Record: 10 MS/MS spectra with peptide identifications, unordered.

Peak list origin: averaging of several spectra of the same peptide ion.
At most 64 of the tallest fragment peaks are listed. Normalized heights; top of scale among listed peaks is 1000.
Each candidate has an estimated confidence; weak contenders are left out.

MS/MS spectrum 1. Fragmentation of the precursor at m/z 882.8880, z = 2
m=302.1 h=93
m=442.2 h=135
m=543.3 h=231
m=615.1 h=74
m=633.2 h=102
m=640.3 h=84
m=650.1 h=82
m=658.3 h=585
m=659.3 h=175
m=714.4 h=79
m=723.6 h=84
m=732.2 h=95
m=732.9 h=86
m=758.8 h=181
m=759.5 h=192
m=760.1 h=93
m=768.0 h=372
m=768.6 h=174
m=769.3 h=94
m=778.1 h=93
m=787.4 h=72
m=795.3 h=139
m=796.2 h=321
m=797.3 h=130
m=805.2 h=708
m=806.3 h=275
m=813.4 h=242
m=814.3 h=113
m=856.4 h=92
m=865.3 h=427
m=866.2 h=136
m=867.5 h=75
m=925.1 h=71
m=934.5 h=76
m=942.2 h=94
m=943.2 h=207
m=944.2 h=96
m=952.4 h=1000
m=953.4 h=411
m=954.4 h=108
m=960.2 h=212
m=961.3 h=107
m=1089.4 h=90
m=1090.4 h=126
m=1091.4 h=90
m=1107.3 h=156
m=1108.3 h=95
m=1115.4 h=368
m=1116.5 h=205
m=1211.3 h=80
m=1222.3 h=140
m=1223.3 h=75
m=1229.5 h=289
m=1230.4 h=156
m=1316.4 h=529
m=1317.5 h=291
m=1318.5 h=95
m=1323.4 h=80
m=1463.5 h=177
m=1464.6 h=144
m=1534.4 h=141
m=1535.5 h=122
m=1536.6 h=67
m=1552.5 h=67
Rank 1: MVAFSNYFFDTTQGH
Probability correct: 99%
Runners-up: nothing close
Matched intensity: 80%
Protein match: Tryptophanase (tnaA, P0A853)
Ion assignments:
  952.4 y8
  805.2 y7
  658.3 y6
  1316.4 y11
  953.4 y8 isotope
  768.0 y13 2+
  1115.4 y9
  796.2 b7-NH3
  1317.5 y11 isotope
  1229.5 y10
  806.3 y7 isotope
  813.4 b7
  543.3 y5
  960.2 b8
  943.2 b8-NH3
  1116.5 y9 isotope
  1463.5 y12
  659.3 y6 isotope
  1230.4 y10 isotope
  1107.3 b9
  1464.6 y12 isotope
  1534.4 y13 or b13-H2O
  1222.3 b10
  795.3 b7-H2O
  442.2 y4
  797.3 b7-NH3 isotope
  1090.4 b9-NH3
  814.3 b7 isotope
  961.3 b8 isotope
  633.2 b6-NH3
  944.2 b8-NH3 isotope
  1108.3 b9 isotope
  732.2 y12 2+
  942.2 b8-H2O
  302.1 b3
  1091.4 b9-NH3 isotope
  1089.4 b9-H2O
  650.1 b6
  1211.3 y10-H2O
  1323.4 b11
  934.5 y8-H2O
  1223.3 b10 isotope
  615.1 y10 2+
  787.4 y7-H2O
  1552.5 b13

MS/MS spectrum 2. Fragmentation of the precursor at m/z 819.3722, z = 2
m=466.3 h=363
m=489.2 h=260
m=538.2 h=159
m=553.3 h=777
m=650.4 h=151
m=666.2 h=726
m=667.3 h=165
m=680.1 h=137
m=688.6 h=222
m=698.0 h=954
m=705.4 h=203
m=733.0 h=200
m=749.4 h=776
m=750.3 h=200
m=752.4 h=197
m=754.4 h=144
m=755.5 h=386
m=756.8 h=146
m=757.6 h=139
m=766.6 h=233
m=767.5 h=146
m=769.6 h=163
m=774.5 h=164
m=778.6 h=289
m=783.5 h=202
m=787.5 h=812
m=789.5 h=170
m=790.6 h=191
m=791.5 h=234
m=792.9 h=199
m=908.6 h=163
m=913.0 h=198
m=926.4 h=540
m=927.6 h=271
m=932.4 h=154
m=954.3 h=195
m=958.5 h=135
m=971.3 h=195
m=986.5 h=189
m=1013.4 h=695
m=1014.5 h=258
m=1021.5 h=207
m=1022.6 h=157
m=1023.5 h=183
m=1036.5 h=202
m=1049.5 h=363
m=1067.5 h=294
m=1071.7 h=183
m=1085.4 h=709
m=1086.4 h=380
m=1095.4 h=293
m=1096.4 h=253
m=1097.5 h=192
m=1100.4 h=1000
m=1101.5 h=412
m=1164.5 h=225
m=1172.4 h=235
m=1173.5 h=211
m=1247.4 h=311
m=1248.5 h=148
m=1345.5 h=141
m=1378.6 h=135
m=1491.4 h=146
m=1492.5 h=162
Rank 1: GWFM(ox)SSLM(ox)ISTAM(ox)K
Probability correct: 99%
Runners-up: nothing close
Matched intensity: 47%
Protein match: Isoleucine--tRNA ligase (ileS, P00956)
Ion assignments:
  1100.4 y10
  698.0 y12 2+
  553.3 y5
  666.2 y6
  1085.4 b9
  1013.4 y9
  926.4 y8
  1101.5 y10 isotope
  1086.4 b9 isotope
  466.3 y4
  1247.4 y11
  927.6 y8 isotope
  1014.5 y9 isotope
  1172.4 b10
  1173.5 b10 isotope
  954.3 b8-H2O
  667.3 y6 isotope
  1492.5 b13 isotope
  538.2 b4
  1248.5 y11 isotope
  1491.4 b13

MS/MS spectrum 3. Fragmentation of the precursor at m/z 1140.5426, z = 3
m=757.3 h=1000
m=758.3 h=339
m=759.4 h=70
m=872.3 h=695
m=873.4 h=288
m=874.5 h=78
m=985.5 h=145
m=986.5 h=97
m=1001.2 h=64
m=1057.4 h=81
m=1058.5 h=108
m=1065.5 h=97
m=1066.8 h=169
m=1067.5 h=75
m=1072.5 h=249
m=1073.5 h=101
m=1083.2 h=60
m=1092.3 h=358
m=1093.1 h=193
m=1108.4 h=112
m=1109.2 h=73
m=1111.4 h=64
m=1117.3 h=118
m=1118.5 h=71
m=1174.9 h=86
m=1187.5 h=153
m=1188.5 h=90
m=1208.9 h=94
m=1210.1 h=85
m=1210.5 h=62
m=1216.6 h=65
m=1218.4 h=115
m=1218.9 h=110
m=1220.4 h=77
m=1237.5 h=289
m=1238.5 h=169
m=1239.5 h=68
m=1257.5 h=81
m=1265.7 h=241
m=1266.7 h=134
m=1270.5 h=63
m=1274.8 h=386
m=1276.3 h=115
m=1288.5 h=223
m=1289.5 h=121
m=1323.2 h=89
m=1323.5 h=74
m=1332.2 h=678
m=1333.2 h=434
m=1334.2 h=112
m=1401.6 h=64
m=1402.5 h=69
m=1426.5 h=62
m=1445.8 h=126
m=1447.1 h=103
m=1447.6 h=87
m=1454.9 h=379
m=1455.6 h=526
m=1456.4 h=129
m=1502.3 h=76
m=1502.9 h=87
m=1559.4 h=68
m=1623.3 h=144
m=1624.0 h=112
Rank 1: ILDAVPAGHDFTPLM(ox)TC(cam)YLTDSLDPNELER
Probability correct: 90%
Runners-up: nothing close
Matched intensity: 65%
Protein match: Dihydroorotase (pyrC, P05020)
Ion assignments:
  757.3 y6
  872.3 y7
  1332.2 b24 2+
  1274.8 b23 2+
  1454.9 y25 2+
  1092.3 y18 2+
  758.3 y6 isotope
  1237.5 b12
  873.4 y7 isotope
  1072.5 y9
  1265.7 b23-H2O 2+
  1288.5 y11
  1066.8 b19 2+
  1238.5 b12 isotope
  1187.5 y10
  985.5 y8
  1623.3 b29 2+
  1289.5 y11 isotope
  1117.3 b20 2+
  1218.4 b22 2+
  1073.5 y9 isotope
  986.5 y8 isotope
  1188.5 y10 isotope
  1323.2 b24-H2O 2+
  1447.6 b14
  1174.9 b21 2+
  1057.4 b19-H2O 2+
  1502.3 b27 2+
  1402.5 y12 isotope
  1401.6 y12
  1270.5 y11-H2O

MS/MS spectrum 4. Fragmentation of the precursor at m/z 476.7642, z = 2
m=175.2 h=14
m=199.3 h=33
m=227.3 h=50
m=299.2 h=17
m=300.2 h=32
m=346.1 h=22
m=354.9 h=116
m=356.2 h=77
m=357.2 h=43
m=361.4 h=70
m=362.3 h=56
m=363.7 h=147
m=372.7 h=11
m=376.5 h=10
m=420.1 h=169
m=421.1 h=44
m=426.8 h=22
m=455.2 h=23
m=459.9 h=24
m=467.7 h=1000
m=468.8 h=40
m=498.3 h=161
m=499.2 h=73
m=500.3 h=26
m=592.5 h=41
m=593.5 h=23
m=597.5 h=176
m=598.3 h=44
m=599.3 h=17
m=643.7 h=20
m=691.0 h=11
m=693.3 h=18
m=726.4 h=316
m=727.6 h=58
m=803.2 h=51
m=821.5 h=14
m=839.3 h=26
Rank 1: ILEVHGER
Probability correct: 99%
Runners-up: nothing close
Matched intensity: 82%
Protein match: 2-hydroxy-3-oxopropionate reductase (glxR, P77161)
Ion assignments:
  467.7 p-H2O 2+
  726.4 y6
  597.5 y5
  420.1 y7 2+
  498.3 y4
  363.7 y6 2+
  354.9 y6-H2O 2+
  356.2 b3
  499.2 y4 isotope
  361.4 y3
  727.6 y6 isotope
  227.3 b2
  592.5 b5
  199.3 a2
  455.2 b4
  821.5 y7-H2O
  175.2 y1

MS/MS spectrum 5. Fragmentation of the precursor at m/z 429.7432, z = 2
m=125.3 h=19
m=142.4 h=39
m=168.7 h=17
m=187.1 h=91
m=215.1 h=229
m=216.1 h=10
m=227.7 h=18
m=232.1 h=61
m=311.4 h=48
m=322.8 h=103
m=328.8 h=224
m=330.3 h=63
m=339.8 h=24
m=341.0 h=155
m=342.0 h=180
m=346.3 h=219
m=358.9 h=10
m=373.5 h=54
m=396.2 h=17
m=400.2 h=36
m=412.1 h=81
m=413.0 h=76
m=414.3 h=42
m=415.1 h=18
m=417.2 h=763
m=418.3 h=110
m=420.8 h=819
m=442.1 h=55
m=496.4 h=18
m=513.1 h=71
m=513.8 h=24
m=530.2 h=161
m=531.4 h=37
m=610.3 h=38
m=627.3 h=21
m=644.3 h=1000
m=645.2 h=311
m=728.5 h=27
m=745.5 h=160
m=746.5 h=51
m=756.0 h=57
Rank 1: ITNLANGR
Probability correct: 99%
Runners-up: nothing close
Matched intensity: 76%
Protein match: Endolytic peptidoglycan transglycosylase RlpA (rlpA, P10100)
Ion assignments:
  644.3 y6
  420.8 p-H2O 2+
  417.2 y4
  645.2 y6 isotope
  215.1 b2
  346.3 y3
  530.2 y5
  745.5 y7
  418.3 y4 isotope
  322.8 y6 2+
  187.1 a2
  232.1 y2
  442.1 b4
  746.5 y7 isotope
  414.3 a4
  610.3 b6-NH3
  400.2 y4-NH3

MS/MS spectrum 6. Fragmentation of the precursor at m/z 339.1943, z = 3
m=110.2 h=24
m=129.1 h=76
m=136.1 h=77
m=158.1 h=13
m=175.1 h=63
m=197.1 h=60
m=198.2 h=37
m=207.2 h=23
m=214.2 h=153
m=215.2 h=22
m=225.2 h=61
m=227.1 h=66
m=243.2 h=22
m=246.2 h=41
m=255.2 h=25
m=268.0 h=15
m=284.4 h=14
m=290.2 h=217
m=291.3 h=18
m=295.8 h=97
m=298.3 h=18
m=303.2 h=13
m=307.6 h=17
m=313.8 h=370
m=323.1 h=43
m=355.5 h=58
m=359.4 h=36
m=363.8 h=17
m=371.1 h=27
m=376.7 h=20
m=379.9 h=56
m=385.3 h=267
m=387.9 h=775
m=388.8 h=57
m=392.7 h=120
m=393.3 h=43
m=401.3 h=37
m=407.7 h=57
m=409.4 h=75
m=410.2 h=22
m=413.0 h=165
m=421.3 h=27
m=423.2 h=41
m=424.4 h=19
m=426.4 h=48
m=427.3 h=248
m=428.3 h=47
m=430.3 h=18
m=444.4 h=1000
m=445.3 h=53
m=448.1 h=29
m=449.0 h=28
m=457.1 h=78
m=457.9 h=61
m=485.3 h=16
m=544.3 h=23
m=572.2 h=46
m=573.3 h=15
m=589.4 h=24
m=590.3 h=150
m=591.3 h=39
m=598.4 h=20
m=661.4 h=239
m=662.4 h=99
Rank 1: KLLAYHDR
Probability correct: 99%
Runners-up: nothing close
Matched intensity: 54%
Protein match: Phosphoribosylformylglycinamidine synthase (purL, P15254)
Ion assignments:
  444.4 y7 2+
  387.9 y6 2+
  427.3 y3
  661.4 y5
  290.2 y2
  590.3 y4
  662.4 y5 isotope
  136.1 immonium Y
  175.1 y1
  225.2 b2-NH3
  426.4 b4
  428.3 y3 isotope
  591.3 y4 isotope
  421.3 b7 2+
  110.2 immonium H
  589.4 b5

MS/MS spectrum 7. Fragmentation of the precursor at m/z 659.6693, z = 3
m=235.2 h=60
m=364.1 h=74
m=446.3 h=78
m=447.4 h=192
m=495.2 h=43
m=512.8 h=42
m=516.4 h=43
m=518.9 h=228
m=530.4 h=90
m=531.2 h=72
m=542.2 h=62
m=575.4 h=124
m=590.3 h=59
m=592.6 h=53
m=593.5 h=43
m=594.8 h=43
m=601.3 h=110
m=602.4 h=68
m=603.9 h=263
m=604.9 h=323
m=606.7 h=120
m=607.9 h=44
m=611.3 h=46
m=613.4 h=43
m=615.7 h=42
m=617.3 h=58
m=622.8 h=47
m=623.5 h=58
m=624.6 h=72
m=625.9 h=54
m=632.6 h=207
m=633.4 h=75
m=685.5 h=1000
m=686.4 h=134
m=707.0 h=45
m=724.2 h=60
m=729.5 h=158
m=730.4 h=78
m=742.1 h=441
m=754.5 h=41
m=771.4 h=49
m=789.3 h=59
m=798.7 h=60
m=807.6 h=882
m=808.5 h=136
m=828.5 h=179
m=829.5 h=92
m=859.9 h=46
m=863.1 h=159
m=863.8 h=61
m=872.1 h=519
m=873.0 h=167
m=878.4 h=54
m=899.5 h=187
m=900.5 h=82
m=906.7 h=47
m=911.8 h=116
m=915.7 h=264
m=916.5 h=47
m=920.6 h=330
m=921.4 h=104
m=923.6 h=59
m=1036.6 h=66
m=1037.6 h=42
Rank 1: M(ox)SEMIYGIHAVQALLER
Probability correct: 99%
Runners-up: nothing close
Matched intensity: 63%
Protein match: 23S rRNA (guanosine-2'-O-)-methyltransferase RlmB (rlmB, P63177)
Ion assignments:
  685.5 y12 2+
  807.6 y14 2+
  872.1 y15 2+
  742.1 y13 2+
  604.9 y16-H2O 3+
  915.7 y16 2+
  603.9 y11 2+
  518.9 y9 2+
  899.5 y8
  828.5 y7 or b7
  863.1 y15-H2O 2+
  729.5 y6
  575.4 b10 2+ or y10 2+
  601.3 y5
  530.4 y4
  900.5 y8 isotope
  730.4 y6 isotope
  364.1 b3
  1036.6 y9
  235.2 b2
  590.3 b5-H2O
  771.4 b6
  495.2 b4
  1037.6 y9 isotope

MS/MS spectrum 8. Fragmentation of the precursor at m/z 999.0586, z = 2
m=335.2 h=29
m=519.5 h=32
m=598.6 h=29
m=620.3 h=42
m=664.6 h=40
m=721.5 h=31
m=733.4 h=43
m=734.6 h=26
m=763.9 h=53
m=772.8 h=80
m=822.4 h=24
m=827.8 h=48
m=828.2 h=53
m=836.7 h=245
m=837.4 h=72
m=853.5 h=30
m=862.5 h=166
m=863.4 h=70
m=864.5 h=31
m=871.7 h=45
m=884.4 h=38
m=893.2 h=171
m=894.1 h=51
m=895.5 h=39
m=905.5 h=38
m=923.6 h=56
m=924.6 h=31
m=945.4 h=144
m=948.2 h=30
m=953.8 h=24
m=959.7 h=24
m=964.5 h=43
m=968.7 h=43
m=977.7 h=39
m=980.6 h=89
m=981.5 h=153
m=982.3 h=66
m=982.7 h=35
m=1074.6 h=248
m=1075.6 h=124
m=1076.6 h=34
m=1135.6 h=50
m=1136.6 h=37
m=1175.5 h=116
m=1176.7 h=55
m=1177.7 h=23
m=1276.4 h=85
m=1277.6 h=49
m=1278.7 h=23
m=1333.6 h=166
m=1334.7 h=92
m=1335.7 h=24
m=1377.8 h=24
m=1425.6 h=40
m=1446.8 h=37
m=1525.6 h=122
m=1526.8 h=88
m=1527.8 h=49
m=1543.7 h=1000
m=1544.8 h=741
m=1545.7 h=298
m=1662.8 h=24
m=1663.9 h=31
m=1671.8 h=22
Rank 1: LVLKPLGTTPDEITAIC(cam)R
Probability correct: 99%
Runners-up: nothing close
Matched intensity: 65%
Protein match: L-arabinose isomerase (araA, P08202)
Ion assignments:
  1543.7 y14
  1544.8 y14 isotope
  1074.6 y9
  836.7 y15 2+
  893.2 y16 2+
  862.5 y7
  1333.6 y12
  1075.6 y9 isotope
  1175.5 y10
  1334.7 y12 isotope
  1276.4 y11
  863.4 y7 isotope
  923.6 b9
  1176.7 y10 isotope
  1135.6 b11
  1277.6 y11 isotope
  733.4 y6
  620.3 y5
  905.5 b9-H2O
  1136.6 b11 isotope
  1446.8 y13
  721.5 b7
  924.6 b9 isotope
  335.2 y2
  734.6 y6 isotope
  822.4 b8
  1662.8 b16
  1377.8 b13
  1671.8 y15

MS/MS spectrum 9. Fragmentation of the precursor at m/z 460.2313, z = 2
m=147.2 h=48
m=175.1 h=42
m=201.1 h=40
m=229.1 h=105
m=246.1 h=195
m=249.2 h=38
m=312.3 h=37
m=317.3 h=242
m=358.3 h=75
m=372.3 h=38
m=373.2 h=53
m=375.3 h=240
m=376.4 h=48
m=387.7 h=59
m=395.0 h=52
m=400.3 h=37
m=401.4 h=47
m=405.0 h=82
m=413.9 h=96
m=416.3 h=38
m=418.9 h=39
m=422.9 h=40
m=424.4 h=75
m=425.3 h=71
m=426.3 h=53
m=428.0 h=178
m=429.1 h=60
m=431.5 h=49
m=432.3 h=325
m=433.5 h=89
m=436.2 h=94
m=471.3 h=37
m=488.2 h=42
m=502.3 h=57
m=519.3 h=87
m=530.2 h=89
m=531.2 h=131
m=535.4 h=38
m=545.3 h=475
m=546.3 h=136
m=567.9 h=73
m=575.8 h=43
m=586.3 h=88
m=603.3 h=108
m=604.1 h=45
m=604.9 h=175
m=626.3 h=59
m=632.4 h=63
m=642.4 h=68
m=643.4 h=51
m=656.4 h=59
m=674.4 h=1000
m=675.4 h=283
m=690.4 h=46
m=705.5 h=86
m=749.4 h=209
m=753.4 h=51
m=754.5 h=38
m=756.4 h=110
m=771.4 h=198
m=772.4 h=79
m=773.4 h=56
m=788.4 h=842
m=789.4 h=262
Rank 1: MNELDGIK
Probability correct: 99%
Runners-up: nothing close
Matched intensity: 63%
Protein match: Transaldolase A (talA, P0A867)
Ion assignments:
  674.4 y6
  788.4 y7
  545.3 y5
  432.3 y4
  675.4 y6 isotope
  789.4 y7 isotope
  317.3 y3
  375.3 b3
  771.4 y7-NH3
  246.1 b2
  546.3 y5 isotope
  756.4 b7-NH3
  603.3 b5
  229.1 b2-NH3
  586.3 b5-NH3
  772.4 y7-NH3 isotope
  656.4 y6-H2O
  773.4 b7
  376.4 b3 isotope
  147.2 y1
  488.2 b4
  471.3 b4-NH3

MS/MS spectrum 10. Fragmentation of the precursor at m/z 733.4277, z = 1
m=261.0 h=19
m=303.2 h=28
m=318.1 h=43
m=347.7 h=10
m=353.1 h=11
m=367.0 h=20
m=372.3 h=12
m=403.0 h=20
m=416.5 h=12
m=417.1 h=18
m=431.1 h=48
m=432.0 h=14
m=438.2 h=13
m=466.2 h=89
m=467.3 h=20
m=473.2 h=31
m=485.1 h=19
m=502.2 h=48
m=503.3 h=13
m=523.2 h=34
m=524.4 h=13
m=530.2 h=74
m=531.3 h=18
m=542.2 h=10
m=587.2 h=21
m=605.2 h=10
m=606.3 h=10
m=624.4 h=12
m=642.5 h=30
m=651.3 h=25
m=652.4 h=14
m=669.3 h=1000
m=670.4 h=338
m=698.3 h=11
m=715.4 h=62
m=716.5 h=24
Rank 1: M(ox)IGLVGK
Probability correct: 90%
Runners-up: nothing close
Matched intensity: 9%
Protein match: Large ribosomal subunit protein uL3 (rplC, P60438)
Ion assignments:
  530.2 b5
  431.1 b4
  473.2 y5
  587.2 b6
  531.3 b5 isotope
  432.0 b4 isotope

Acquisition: Organism of origin: Escherichia coli. Fragmentation mode: CID. Low-resolution MS/MS; allow 0.5 m/z on fragment masses.